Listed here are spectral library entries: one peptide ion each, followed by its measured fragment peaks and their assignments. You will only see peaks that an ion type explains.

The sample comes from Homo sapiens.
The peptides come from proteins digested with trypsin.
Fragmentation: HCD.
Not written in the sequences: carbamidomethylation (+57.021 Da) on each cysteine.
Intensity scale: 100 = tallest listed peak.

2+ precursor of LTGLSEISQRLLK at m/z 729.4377
#1 [129.102 18] [y1-H2O]
#2 [130.086 8] [y1-NH3]
#3 [147.113 29] [y1]
#4 [159.077 3] [int. TG]
#5 [187.144 29] [a2]
#6 [197.128 8] [b2-H2O]
#7 [201.123 4] [int. LS]
#8 [215.139 24] [b2]
#9 [216.099 5] [int. SQ]
#10 [254.150 45] [b3-H2O]
#11 [260.197 12] [y2]
#12 [272.160 28] [b3]
#13 [357.248 28] [a4]
#14 [385.244 6] [b4]
#15 [529.381 7] [y4]
#16 [537.319 9] [y9++]
#17 [543.301 22] [b10++]
#18 [583.309 7] [b6-H2O]
#19 [601.312 6] [b6]
#20 [622.368 43] [y11++]
#21 [657.444 7] [y5]
#22 [672.892 39] [y12++]
#23 [720.438 17] [precursor-H2O++]
#24 [744.472 53] [y6]
#25 [857.553 42] [y7]
#26 [986.597 32] [y8]
#27 [1073.629 100] [y9]
#28 [1085.593 6] [b10]
#29 [1198.673 19] [b11]
#30 [1311.766 20] [b12]
Match confidence: secure, 99%

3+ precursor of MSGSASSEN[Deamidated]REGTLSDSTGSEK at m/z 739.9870
#1 [104.053 57] [M immonium]
#2 [129.103 8] [y1-H2O]
#3 [130.087 4] [y1-NH3]
#4 [145.061 7] [int. SG]
#5 [147.113 8] [y1]
#6 [191.085 44] [a2]
#7 [201.070 3] [b2-H2O]
#8 [214.083 7] [int. SGS-H2O]
#9 [219.080 38] [b2]
#10 [232.093 4] [int. SGS]
#11 [258.091 13] [b3-H2O]
#12 [258.146 4] [y2-H2O]
#13 [276.102 4] [b3]
#14 [303.130 7] [int. SGSA]
#15 [345.124 7] [b4-H2O]
#16 [363.134 9] [b4]
#17 [416.161 3] [b5-H2O]
#18 [420.209 9] [y4]
#19 [608.289 18] [y6]
#20 [683.830 20] [y13++]
#21 [723.320 3] [y7]
#22 [733.979 3] [precursor-H2O+++]
#23 [734.316 7] [precursor-NH3+++]
#24 [805.860 15] [y15++]
#25 [810.347 10] [y8]
#26 [840.873 3] [y16-NH3++]
#27 [849.381 45] [y16++]
#28 [884.381 9] [y17-NH3++]
#29 [892.895 78] [y17++]
#30 [919.903 9] [y18-NH3++]
#31 [923.430 3] [y9]
#32 [928.414 51] [y18++]
#33 [962.914 3] [y19-H2O++]
#34 [971.926 17] [y19++]
#35 [972.427 23] [y19++ isotope]
#36 [991.428 10] [y20-H2O++]
#37 [1000.440 100] [y20++]
#38 [1035.447 15] [y21-NH3++]
#39 [1043.958 93] [y21++]
Match confidence: secure, 99%

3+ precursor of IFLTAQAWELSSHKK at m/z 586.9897
#1 [101.071 11] [Q immonium]
#2 [102.056 6] [E immonium]
#3 [110.072 12] [H immonium]
#4 [120.081 100] [F immonium]
#5 [129.102 16] [y1-H2O]
#6 [130.087 8] [y1-NH3]
#7 [145.097 4] [int. TA-CO]
#8 [147.113 10] [y1]
#9 [159.092 11] [W immonium]
#10 [173.092 6] [int. TA]
#11 [187.144 8] [int. LT-CO]
#12 [197.129 8] [int. LT-H2O]
#13 [200.103 11] [int. AQ]
#14 [201.124 5] [int. LS]
#15 [215.139 18] [int. LT]
#16 [233.165 89] [a2]
#17 [261.160 50] [b2]
#18 [275.208 6] [y2]
#19 [301.150 7] [int. TAQ]
#20 [372.187 7] [int. TAQA]
#21 [374.244 4] [b3]
#22 [412.266 5] [y3]
#23 [499.298 5] [y4]
#24 [543.290 4] [y9++]
#25 [598.809 7] [y10-NH3++]
#26 [642.840 11] [y11++]
#27 [693.364 15] [y12++]
#28 [699.415 13] [y6]
#29 [734.365 6] [b13-NH3++]
#30 [823.435 5] [y14++]
#31 [828.458 18] [y7]
#32 [1014.537 25] [y8]
#33 [1085.573 21] [y9]
#34 [1213.634 5] [y10]
#35 [1284.668 5] [y11]
Match confidence: secure, 99%

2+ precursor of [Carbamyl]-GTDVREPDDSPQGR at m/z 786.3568
#1 [158.092 2] [y1-NH3]
#2 [175.118 11] [y1]
#3 [215.113 2] [y2-NH3]
#4 [226.118 5] [int. PQ]
#5 [232.139 3] [y2]
#6 [283.139 2] [int. PQG]
#7 [299.098 5] [b3-H2O]
#8 [317.108 6] [b3]
#9 [385.217 2] [int. VRE]
#10 [416.177 2] [b4]
#11 [440.224 6] [y4-NH3]
#12 [457.250 6] [y4]
#13 [526.270 2] [y5-H2O]
#14 [527.255 3] [y5-NH3]
#15 [544.282 68] [y5]
#16 [570.256 2] [y10-NH3++]
#17 [572.277 5] [b5]
#18 [578.768 4] [y10++]
#19 [619.295 3] [y11-H2O++]
#20 [628.303 100] [y11++]
#21 [659.308 20] [y6]
#22 [673.321 2] [a6]
#23 [685.820 2] [y12++]
#24 [701.319 4] [b6]
#25 [777.349 5] [precursor-H2O++]
#26 [777.840 69] [precursor-NH3++]
#27 [871.387 28] [y8]
#28 [896.370 5] [b8-NH3]
#29 [913.396 9] [b8]
#30 [982.419 3] [y9-H2O]
#31 [1000.430 10] [y9]
#32 [1011.398 12] [b9-NH3]
#33 [1028.425 27] [b9]
#34 [1097.440 2] [b10-H2O]
#35 [1098.429 3] [b10-NH3]
#36 [1115.456 7] [b10]
#37 [1139.507 6] [y10-NH3]
#38 [1238.577 2] [y11-NH3]
#39 [1397.596 2] [b13]
Match confidence: secure, 99%